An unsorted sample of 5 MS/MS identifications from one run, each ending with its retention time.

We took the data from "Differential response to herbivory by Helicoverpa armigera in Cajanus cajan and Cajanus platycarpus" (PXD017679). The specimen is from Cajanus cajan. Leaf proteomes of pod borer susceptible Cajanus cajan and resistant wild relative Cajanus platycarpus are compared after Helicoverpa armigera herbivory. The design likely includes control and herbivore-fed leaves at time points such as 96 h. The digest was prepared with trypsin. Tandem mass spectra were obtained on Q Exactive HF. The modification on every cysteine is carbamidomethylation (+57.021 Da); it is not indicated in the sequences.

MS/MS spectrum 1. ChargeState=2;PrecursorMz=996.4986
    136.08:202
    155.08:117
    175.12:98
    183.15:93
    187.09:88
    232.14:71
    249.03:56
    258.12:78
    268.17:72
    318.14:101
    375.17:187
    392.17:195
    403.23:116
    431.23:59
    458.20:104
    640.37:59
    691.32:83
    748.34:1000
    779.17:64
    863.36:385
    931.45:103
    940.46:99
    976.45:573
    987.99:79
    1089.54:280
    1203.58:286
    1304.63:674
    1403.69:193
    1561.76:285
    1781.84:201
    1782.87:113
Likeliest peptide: LPGYGTVTNIIN[Deamidated]GGLECGR (confident)
Explained peaks: 748.34 (y7), 1304.63 (y12), 976.45 (y9), 863.36 (y8), 1203.58 (y11), 1561.76 (y15), 1089.54 (y10), 136.08 (immonium Y), 1781.84 (y17), 392.17 (y3), 1403.69 (y13), 375.17 (int. PGYG), 155.08 (int. PG), 403.23 (a4), 931.45 (y18-NH3 2+), 318.14 (int. PGY), 175.12 (y1), 183.15 (a2), 691.32 (y6), 268.17 (b3), 232.14 (y2), 431.23 (b4)
Recorded at 94.1 min

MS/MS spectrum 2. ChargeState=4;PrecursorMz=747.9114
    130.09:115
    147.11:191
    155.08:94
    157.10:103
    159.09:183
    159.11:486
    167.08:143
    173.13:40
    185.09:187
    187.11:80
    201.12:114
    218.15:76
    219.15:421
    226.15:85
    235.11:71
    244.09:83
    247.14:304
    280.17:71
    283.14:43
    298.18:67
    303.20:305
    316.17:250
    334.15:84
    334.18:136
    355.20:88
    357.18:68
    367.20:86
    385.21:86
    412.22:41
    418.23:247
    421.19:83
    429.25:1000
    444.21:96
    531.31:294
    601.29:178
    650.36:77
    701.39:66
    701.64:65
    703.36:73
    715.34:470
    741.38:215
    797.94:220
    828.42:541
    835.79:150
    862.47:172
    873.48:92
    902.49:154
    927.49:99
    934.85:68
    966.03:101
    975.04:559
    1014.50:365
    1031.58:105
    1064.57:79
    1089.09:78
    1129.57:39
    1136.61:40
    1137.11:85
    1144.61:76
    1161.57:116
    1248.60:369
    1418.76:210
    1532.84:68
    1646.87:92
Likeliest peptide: SVPSLSLQDIPKEPIRVPTEVGDIN[Deamidated]GVK (confident)
Explained peaks: 975.04 (y18 2+), 159.11 (a2), 1014.50 (y10-H2O), 303.20 (y3), 531.31 (y5), 418.23 (y4), 797.94 (y15 2+), 147.11 (y1), 862.47 (y16 2+), 902.49 (y25 3+), 835.79 (y23 3+), 130.09 (y1-NH3), 1031.58 (y19 2+), 966.03 (y18-H2O 2+), 444.21 (int. SLQD), 873.48 (y24 3+), 355.20 (int. PKE), 385.21 (int. PSLS), 187.11 (b2), 1089.09 (y20 2+), 650.36 (y18 3+), 1144.61 (y21-NH3 2+), 703.36 (y7), 280.17 (int. PSL-H2O), 357.18 (int. LQD), 934.85 (y26 3+), 298.18 (int. PSL), 701.39 (y26 4+), 701.64 (y26 4+ isotope), 1129.57 (y11)
Recorded at 91.3 min

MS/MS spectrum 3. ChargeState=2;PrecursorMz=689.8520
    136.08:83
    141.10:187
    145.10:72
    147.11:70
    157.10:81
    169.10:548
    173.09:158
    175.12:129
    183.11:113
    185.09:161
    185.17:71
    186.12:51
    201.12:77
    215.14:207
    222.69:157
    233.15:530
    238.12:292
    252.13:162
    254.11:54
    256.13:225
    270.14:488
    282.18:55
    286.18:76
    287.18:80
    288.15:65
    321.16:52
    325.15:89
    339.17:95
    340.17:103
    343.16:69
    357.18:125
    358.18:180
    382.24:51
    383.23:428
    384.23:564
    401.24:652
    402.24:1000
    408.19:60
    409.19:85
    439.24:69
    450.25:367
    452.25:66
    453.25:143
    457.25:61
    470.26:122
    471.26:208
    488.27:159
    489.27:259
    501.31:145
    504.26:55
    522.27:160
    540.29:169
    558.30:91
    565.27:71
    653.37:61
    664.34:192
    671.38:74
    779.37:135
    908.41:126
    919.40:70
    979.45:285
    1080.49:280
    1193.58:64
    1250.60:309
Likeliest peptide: KGLTAEDVN[Deamidated]GAFR (confident)
Explained peaks: 169.10 (b2-NH3), 383.23 (b4-NH3), 450.25 (y4), 1250.60 (y12), 979.45 (y9), 1080.49 (y10), 664.34 (y6), 779.37 (y7), 175.12 (y1), 908.41 (y8), 286.18 (int. LTA), 565.27 (y5), 343.16 (int. VN[Deamidated]GA), 1193.58 (y11), 282.18 (b3-NH3), 186.12 (b2), 382.24 (b4-H2O)
Recorded at 53.8 min

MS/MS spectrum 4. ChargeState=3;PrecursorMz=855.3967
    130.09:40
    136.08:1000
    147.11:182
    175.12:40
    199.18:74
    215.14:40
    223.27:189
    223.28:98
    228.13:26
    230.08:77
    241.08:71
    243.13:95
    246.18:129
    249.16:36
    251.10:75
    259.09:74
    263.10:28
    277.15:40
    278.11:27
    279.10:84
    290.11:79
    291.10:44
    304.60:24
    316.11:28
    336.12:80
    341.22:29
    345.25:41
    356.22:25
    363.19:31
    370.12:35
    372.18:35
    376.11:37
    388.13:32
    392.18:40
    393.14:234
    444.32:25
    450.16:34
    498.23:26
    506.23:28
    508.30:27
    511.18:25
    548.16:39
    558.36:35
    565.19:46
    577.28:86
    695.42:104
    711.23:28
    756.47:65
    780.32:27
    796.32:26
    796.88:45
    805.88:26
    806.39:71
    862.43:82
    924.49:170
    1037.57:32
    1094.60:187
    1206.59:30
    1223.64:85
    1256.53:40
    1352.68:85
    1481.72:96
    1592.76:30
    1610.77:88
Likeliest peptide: N[Deamidated]GYNDYLIEEEEGINDHNVVVK (fairly confident)
Explained peaks: 136.08 (immonium Y), 393.14 (int. YND), 1094.60 (y10), 147.11 (y1), 924.49 (y8), 246.18 (y2), 695.42 (y6), 1481.72 (y13), 243.13 (int. IE), 1610.77 (y14), 1352.68 (y12), 1223.64 (y11), 279.10 (int. DY), 862.43 (y15 2+), 336.12 (b3), 230.08 (int. ND), 251.10 (int. DY-CO), 259.09 (int. EE), 241.08 (int. EE-H2O), 565.19 (b5), 796.88 (y14-H2O 2+), 345.25 (y3), 392.18 (int. DYL), 277.15 (int. YL), 215.14 (int. IE-CO), 130.09 (y1-NH3), 548.16 (b5-NH3), 249.16 (int. YL-CO), 558.36 (y5), 372.18 (int. IEE), 370.12 (int. EEE-H2O), 450.16 (b4), 1037.57 (y9), 388.13 (int. EEE), 1592.76 (y14-H2O), 711.23 (b6-NH3), 316.11 (int. EEG), 506.23 (int. NDYL), 278.11 (int. YN), 228.13 (int. IN), 805.88 (y14 2+), 356.22 (int. LIE), 444.32 (y4)
Recorded at 77.7 min

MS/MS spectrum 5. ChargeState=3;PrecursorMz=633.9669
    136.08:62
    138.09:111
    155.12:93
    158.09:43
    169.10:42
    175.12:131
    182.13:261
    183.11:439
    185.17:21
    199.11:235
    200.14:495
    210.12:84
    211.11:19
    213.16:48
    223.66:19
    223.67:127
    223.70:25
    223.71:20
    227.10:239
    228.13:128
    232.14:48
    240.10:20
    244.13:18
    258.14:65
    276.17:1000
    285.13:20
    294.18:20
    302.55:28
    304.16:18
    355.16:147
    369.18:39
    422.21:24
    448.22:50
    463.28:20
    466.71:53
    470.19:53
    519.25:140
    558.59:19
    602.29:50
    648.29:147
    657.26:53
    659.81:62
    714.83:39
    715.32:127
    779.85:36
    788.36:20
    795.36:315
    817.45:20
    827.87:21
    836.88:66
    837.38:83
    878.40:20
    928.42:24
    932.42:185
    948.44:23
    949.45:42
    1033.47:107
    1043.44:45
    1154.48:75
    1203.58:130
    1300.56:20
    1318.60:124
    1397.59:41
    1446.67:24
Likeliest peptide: QVPEQN[Deamidated]GLTHFEAGDTR (confident)
Explained peaks: 276.17 (y2), 200.14 (a2), 795.36 (y7), 227.10 (int. PE), 199.11 (int. PE-CO), 932.42 (y8), 355.16 (int. PEQ), 648.29 (y6), 519.25 (y5), 175.12 (y1), 1203.58 (y11), 228.13 (b2), 715.32 (y13-NH3 2+), 1318.60 (y12), 1033.47 (y9), 210.12 (b2-H2O), 837.38 (y15 2+ isotope), 836.88 (y15 2+), 659.81 (y12 2+), 470.19 (int. PEQN[Deamidated]), 466.71 (y8 2+), 448.22 (y4), 602.29 (y11 2+), 158.09 (y1-NH3), 714.83 (y13-H2O 2+), 1446.67 (y13), 827.87 (y15-H2O 2+), 285.13 (int. HF), 211.11 (b2-NH3)
Recorded at 52.4 min